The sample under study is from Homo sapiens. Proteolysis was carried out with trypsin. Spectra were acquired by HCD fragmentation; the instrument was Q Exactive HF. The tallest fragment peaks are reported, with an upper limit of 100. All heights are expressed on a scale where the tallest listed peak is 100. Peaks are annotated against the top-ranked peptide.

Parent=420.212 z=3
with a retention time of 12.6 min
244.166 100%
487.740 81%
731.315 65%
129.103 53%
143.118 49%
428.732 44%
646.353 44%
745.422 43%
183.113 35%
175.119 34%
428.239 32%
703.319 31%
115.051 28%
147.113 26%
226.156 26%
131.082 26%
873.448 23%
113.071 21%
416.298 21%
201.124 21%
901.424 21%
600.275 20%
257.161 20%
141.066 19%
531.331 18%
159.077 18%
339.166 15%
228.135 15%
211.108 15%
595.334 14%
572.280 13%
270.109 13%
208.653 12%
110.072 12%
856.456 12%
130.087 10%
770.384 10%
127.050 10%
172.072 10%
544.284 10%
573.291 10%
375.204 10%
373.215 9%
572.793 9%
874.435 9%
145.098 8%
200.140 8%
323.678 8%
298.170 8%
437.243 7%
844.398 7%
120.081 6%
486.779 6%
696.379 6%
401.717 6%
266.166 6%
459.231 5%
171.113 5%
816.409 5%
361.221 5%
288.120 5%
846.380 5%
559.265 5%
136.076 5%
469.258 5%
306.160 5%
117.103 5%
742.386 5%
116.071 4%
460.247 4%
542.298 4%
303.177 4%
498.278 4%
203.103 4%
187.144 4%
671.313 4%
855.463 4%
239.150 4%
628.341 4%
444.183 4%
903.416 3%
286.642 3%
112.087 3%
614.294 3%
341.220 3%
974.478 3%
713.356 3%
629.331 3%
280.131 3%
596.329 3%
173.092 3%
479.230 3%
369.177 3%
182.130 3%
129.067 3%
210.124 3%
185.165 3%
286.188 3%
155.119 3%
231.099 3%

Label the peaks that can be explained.
147.113: y1+ | 244.166: y2+ | 375.204: y3+ | 401.717: y7++ | 459.231: y8++ | 974.478: y9+ | 487.740: y9++ | 544.284: y10++ | 572.793: y11++ | 115.051: b2+ | 172.072: b3+ | 129.103: y1-H2O+ | 130.087: y1-NH3+ | 226.156: y2-H2O+ | 479.230: y9-NH3++ | 228.135: GGI internal | 444.183: GDRD internal | 112.087: immonium R-NH3 | 573.291: y11++ 13C

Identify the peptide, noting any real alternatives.
GGGIGDRDGVMPK [99%]

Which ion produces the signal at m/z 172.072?
The peak at m/z 172.072 comes from b3+, that is, the first 3 residues (GGG), charge 1+.